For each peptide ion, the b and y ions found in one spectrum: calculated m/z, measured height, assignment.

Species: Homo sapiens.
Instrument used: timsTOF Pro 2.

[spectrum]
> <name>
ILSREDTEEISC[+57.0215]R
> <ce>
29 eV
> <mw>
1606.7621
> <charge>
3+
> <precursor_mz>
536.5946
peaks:
ion at 335.150, 422 y2
ion at 422.182, 330 y3
ion at 470.309, 999 b4
ion at 472.738, 371 b8^2+
ion at 535.266, 628 y4
ion at 664.308, 412 y5
ion at 691.304, 793 y11^2+
ion at 747.846, 113 y12^2+
ion at 793.351, 113 y6
ion at 944.468, 258 b8
ion at 1073.511, 371 b9

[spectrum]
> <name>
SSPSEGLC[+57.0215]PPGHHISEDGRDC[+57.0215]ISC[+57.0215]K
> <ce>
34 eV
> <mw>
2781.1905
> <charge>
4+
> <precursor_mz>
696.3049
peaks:
ion at 307.143, 530 y2
ion at 394.175, 252 y3
ion at 498.223, 599 y8^2+
ion at 507.260, 391 y4
ion at 555.737, 348 y9^2+
ion at 663.774, 226 y11^2+
ion at 667.290, 330 y5
ion at 720.316, 200 y12^2+
ion at 782.317, 191 y6
ion at 788.846, 391 y13^2+
ion at 885.886, 226 y15^2+
ion at 915.388, 217 b9
ion at 934.412, 400 y16^2+
ion at 938.418, 87 y7
ion at 982.939, 791 y17^2+
ion at 995.440, 330 y8
ion at 1000.948, 96 b19^2+
ion at 1012.440, 209 b10
ion at 1062.954, 999 y18^2+
ion at 1148.007, 182 y20^2+
ion at 1212.528, 469 y21^2+

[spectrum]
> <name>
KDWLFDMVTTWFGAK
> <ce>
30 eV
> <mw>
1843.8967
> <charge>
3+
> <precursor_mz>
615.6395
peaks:
ion at 355.187, 954 y6^2+
ion at 403.198, 250 b6^2+
ion at 608.319, 999 y5
ion at 690.361, 250 b5
ion at 709.367, 295 y6
ion at 805.388, 272 b6
ion at 810.414, 454 y7
ion at 936.428, 568 b7
ion at 1035.497, 227 b8

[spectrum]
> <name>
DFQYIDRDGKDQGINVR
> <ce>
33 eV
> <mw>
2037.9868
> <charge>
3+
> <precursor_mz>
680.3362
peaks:
ion at 263.103, 171 b2
ion at 274.187, 350 y2
ion at 388.230, 307 y3
ion at 391.161, 978 b3
ion at 465.262, 150 y8^2+
ion at 493.773, 671 y9^2+
ion at 501.314, 207 y4
ion at 527.235, 71 b8^2+
ion at 554.225, 257 b4
ion at 558.336, 150 y5
ion at 619.794, 257 b10^2+
ion at 629.337, 757 y11^2+
ion at 677.307, 392 b11^2+
ion at 686.394, 321 y6
ion at 686.850, 78 y12^2+
ion at 743.392, 735 y13^2+
ion at 801.421, 585 y7
ion at 824.924, 999 y14^2+
ion at 888.953, 649 y15^2+
ion at 938.437, 342 b7
ion at 962.487, 428 y16^2+
ion at 986.538, 93 y9
ion at 1053.464, 371 b8
ion at 1110.485, 78 b9

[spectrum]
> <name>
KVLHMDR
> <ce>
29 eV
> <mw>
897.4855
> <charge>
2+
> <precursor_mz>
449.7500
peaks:
ion at 290.146, 176 y2
ion at 421.186, 999 y3
ion at 478.314, 438 b4
ion at 558.245, 575 y4
ion at 671.329, 444 y5
ion at 770.398, 294 y6

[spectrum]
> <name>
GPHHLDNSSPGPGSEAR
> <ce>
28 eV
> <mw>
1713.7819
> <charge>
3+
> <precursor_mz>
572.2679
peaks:
ion at 385.693, 999 y8^2+
ion at 473.212, 418 b9^2+
ion at 519.252, 999 y5
ion at 542.283, 820 b5
ion at 550.249, 731 b11^2+
ion at 616.305, 164 y6
ion at 657.310, 388 b6
ion at 673.326, 641 y7
ion at 712.332, 403 y14^2+
ion at 770.379, 984 y8
ion at 771.353, 641 b7
ion at 945.417, 418 b9

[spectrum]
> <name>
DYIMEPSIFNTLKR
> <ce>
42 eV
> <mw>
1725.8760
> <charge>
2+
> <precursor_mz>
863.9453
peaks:
ion at 279.098, 641 b2
ion at 392.182, 551 b3
ion at 517.346, 69 y4
ion at 523.222, 186 b4
ion at 652.265, 434 b5
ion at 778.457, 296 y6
ion at 891.541, 365 y7
ion at 978.573, 152 y8
ion at 1075.626, 999 y9
ion at 1204.668, 344 y10
ion at 1335.709, 579 y11
ion at 1448.793, 145 y12

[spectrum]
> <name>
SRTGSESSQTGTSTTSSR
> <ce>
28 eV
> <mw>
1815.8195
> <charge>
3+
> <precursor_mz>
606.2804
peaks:
ion at 460.707, 893 b9^2+
ion at 489.242, 439 b5
ion at 511.231, 772 b10^2+
ion at 551.278, 787 y5
ion at 600.279, 545 y12^2+
ion at 618.284, 394 b6
ion at 638.310, 711 y6
ion at 705.316, 197 b7
ion at 739.358, 999 y7
ion at 778.345, 166 b16^2+
ion at 792.348, 333 b8
ion at 796.380, 590 y8
ion at 897.427, 424 y9
ion at 920.407, 560 b9
ion at 1078.476, 227 b11

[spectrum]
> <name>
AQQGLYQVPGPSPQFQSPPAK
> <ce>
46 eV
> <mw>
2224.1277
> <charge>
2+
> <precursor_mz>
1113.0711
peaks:
ion at 385.183, 262 b4
ion at 412.255, 999 y4
ion at 498.267, 450 b5
ion at 499.287, 737 y5
ion at 661.330, 362 b6
ion at 789.389, 724 b7
ion at 888.457, 500 b8
ion at 999.526, 749 y9
ion at 1086.558, 450 y10
ion at 1183.611, 262 y11
ion at 1323.669, 312 b13
ion at 1337.685, 837 y13
ion at 1436.753, 312 y14

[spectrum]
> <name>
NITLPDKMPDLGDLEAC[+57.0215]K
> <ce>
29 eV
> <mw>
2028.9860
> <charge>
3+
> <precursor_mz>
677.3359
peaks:
ion at 228.134, 441 b2
ion at 307.143, 198 y2
ion at 329.182, 405 b3
ion at 453.223, 216 y8^2+
ion at 507.223, 99 y4
ion at 559.263, 369 y10^2+
ion at 563.284, 108 b10^2+
ion at 620.307, 360 y5
ion at 624.784, 297 y11^2+
ion at 705.850, 117 b13^2+
ion at 735.334, 189 y6
ion at 746.345, 432 y13^2+
ion at 792.356, 396 y7
ion at 794.871, 999 y14^2+
ion at 851.413, 441 y15^2+
ion at 901.937, 414 y16^2+
ion at 905.440, 90 y8
ion at 1117.519, 351 y10
ion at 1125.561, 180 b10
ion at 1248.560, 189 y11
ion at 1410.693, 324 b13